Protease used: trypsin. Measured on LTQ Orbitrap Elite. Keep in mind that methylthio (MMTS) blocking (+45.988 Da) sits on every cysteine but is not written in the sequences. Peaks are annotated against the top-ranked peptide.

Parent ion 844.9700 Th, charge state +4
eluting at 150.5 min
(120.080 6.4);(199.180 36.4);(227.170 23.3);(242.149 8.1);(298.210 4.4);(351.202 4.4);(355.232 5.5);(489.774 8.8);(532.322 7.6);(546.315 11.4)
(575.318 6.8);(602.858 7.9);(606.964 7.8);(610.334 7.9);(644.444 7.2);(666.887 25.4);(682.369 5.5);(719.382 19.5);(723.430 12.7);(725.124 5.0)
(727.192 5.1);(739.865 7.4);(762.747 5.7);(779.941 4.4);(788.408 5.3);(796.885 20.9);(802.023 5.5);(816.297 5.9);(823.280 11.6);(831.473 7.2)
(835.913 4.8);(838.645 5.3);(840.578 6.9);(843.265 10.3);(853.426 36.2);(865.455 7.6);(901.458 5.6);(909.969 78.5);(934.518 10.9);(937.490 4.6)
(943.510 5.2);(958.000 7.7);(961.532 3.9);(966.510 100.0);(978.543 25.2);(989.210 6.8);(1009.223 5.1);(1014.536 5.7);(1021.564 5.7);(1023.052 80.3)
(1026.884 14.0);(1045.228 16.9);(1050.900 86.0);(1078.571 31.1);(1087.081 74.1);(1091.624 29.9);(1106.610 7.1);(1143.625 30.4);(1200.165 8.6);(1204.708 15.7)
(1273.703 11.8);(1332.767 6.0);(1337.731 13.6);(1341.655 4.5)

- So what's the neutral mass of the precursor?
  Taking the proton mass 1.00728 off the m/z and then multiplying by 4 gives 3375.851 Da.

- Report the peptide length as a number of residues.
  27 amino acid residues.

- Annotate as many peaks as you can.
  - y3 +FGK, 351.202
- y10, 1341.655
- y11^2 +H, 739.865
- y12^2 +N, 796.885
- y13^2 +L, 853.426
- y14^2 +I, 909.969
- y15^2 +I, 966.510
- y16^2 +L, 1023.052
- y16^3, 682.369
- y17^2 +Q, 1087.081
- y18^2 +I, 1143.625
- y18^3, 762.747
- y19^2 +L, 1200.165
- y20^2 +F, 1273.703
- y21^2 +Q, 1337.731
- y23^3 +YK, 989.210
- y25^3 +AN, 1050.900
- b3 +LIA, 298.210
- b5 +NY, 575.318
- b7 +KQ, 831.473
- b8 +F, 978.543
- b8^2, 489.774
- b9 +L, 1091.624
- b9^2, 546.315
- b10 +I, 1204.708
- b10^2, 602.858
- b11 +Q, 1332.767
- b11^2, 666.887
- b12^2 +L, 723.430
- y14-NH3^2, 901.458
- y15-NH3^2, 958.000
- y16-NH3^2, 1014.536
- y17-NH3^2, 1078.571
- a2, 199.180
- int IQ, 242.149
- int LIQ, 355.232
- Imm-F, 120.080

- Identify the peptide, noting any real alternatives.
  LIANYKQFLIQLIILNHELYRWNEFGK, probability 0.99

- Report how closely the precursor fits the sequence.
  Computed m/z 844.9697, giving +0.4 ppm error.